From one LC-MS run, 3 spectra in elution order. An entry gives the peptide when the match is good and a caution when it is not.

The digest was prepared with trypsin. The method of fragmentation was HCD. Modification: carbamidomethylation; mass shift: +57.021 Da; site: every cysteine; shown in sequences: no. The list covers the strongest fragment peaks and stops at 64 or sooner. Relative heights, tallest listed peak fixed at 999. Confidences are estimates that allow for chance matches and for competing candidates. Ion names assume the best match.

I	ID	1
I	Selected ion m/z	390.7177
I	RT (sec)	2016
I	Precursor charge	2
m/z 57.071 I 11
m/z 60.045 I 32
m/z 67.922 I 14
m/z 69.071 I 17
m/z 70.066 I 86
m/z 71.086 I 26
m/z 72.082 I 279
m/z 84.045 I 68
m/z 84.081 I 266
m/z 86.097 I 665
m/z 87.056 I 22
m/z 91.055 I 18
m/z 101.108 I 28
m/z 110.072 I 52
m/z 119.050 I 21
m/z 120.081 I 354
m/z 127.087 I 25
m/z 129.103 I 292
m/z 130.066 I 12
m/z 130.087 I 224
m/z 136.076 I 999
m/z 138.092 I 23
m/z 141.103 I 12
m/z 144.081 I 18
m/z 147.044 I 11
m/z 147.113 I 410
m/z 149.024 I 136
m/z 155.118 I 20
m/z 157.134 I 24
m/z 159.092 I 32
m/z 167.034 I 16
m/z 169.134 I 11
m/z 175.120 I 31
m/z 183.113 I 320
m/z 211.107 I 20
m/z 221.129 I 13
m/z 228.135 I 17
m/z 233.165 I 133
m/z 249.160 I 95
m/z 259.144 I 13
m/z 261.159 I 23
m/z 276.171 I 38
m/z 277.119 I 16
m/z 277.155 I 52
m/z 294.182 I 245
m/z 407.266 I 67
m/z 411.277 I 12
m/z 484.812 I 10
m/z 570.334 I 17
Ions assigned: no ion series assigned
Call: unidentified

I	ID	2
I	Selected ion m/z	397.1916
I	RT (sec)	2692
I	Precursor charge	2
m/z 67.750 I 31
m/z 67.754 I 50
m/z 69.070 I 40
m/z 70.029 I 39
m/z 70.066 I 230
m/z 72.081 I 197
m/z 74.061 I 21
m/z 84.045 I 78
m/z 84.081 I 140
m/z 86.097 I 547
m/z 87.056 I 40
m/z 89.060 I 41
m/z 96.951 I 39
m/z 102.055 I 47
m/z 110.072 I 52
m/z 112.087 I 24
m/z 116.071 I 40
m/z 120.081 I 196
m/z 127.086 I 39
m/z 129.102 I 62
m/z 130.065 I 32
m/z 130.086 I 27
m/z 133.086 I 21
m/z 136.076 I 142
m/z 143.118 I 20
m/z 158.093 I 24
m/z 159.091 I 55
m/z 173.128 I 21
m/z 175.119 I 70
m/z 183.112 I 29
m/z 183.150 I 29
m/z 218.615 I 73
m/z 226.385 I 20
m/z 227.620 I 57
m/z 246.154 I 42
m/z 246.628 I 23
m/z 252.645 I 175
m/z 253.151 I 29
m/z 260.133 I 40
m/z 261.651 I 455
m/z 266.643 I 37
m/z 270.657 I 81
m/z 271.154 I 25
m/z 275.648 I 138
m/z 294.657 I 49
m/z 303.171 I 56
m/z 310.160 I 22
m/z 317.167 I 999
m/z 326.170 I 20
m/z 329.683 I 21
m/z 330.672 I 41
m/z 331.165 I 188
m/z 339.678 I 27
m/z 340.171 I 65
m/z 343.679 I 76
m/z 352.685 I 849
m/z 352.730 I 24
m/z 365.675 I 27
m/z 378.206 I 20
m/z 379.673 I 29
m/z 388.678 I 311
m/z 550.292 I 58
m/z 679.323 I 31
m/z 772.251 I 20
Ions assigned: no ion series assigned
Call: no confident match

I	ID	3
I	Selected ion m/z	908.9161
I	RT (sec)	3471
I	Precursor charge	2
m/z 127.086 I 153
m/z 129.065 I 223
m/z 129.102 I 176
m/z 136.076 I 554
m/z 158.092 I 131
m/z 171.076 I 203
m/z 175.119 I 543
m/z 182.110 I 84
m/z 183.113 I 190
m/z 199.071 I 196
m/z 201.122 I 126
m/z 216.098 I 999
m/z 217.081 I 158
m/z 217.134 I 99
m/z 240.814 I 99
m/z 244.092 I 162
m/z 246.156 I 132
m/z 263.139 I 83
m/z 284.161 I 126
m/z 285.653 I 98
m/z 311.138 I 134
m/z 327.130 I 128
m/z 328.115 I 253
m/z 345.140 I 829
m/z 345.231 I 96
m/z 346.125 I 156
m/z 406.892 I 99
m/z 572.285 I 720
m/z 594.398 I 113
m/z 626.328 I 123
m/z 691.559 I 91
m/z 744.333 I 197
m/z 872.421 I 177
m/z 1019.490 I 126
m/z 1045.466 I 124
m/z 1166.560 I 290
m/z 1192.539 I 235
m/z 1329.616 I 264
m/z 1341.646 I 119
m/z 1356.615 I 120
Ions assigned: no ion series assigned
Call: none found